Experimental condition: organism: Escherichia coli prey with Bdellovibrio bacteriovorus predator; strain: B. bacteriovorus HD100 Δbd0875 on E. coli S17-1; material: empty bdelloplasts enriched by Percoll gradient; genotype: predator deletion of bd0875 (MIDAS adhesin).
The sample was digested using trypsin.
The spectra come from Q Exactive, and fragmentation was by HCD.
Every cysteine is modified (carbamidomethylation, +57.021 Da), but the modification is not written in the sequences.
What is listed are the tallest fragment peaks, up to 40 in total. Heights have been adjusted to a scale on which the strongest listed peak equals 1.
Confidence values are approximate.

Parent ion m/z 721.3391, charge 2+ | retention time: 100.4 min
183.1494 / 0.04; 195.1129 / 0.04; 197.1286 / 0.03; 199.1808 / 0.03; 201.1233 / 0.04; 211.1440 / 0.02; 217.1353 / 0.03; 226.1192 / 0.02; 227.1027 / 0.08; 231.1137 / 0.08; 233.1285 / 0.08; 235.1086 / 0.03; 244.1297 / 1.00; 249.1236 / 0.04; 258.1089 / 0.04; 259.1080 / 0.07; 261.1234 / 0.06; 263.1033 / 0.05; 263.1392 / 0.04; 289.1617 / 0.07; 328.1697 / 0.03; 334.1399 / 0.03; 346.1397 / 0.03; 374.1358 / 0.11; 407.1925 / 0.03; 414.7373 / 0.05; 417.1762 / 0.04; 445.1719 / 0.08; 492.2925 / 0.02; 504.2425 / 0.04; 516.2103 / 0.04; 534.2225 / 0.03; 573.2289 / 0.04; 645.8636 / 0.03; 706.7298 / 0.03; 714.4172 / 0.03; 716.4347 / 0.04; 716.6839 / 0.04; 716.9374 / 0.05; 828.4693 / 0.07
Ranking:
1. EFDAAGISFPYPQ (good)
Mods: none | Formula: C68H92N14O21 | Calculated mass: 1440.6561 Da | Precursor error: +5.2 ppm | Observed mass: 1440.664 Da | Specificity: one end was not made by the enzyme | Residues whose order the peaks leave open: E1-A5, G6-F9, P12-Q13
Interpreted peaks: IS internal 201.1233, y2-H2O 226.1192, y2-NH3 227.1027, PY-CO internal 233.1285, SF internal 235.1086, y2 244.1297, a2 249.1236, DAA internal 258.1089, b2-H2O 259.1080, PY internal 261.1234, FD internal 263.1033, FDA internal 334.1399, b3-H2O 374.1358, y3 407.1925, b4-H2O 445.1719, y4 504.2425, b5-H2O 516.2103, b5 534.2225, b6-H2O 573.2289